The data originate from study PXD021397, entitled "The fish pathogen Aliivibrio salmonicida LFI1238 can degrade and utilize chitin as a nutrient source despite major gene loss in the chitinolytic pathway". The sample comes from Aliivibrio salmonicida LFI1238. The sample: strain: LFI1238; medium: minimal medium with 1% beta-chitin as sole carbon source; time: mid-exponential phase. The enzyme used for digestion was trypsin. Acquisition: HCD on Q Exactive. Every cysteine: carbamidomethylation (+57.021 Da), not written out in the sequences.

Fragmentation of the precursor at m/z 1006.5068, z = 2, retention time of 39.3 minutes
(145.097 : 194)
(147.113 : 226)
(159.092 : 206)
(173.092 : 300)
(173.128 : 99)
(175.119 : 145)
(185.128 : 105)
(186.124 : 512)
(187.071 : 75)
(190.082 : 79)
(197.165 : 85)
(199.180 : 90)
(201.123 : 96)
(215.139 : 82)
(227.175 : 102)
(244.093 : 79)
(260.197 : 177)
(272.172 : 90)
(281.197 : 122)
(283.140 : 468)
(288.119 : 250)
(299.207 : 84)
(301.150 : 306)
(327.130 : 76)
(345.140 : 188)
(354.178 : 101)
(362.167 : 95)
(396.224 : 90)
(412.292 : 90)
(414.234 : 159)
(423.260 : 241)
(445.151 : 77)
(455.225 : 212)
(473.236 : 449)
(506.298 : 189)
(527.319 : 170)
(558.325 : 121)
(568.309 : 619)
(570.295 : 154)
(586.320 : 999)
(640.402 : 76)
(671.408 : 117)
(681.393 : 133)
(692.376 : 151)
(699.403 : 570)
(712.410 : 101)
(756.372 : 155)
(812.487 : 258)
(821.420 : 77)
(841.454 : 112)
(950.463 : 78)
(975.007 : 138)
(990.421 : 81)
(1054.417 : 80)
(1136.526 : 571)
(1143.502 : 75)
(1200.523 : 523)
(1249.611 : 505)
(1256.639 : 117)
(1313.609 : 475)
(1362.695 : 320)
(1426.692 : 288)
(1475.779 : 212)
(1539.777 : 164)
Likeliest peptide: TADGKLILGEEEWM[+15.9949]YIK
Chance of being right: 0.99
PTMs: oxidation on M14; Calculated mass: 2010.9972 Da; Backbone bonds with an ion: 13 of 16; Source protein: Lipoprotein (VSAL_II0788, B6ES57); Organism: Aliivibrio salmonicida; Measured neutral mass: 2010.999 Da
Interpreted peaks:
145.10,a2
147.11,y1
159.09,imm W
173.09,b2
186.12,int(GK)
187.07,int(AD)
199.18,int(LI-CO)
227.18,int(LI)
244.09,int(ADG)
260.20,y2
288.12,b3
299.21,int(GKL)
301.15,int(DGK)
327.13,b4-H2O
345.14,b4
412.29,int(GKLI)
414.23,int(DGKL)
423.26,y3
455.23,b5-H2O
473.24,b5
506.30,y4-CH4SO
558.33,a6
568.31,b6-H2O
570.30,y4
586.32,b6
671.41,a7
681.39,b7-H2O
692.38,y5-CH4SO
699.40,b7
756.37,y5
812.49,b8
821.42,y6-CH4SO
950.46,y7-CH4SO
1136.53,y9-CH4SO
1143.50,y8
1200.52,y9
1249.61,y10-CH4SO
1256.64,b12
1313.61,y10
1362.70,y11-CH4SO
1426.69,y11
1475.78,y12-CH4SO
1539.78,y12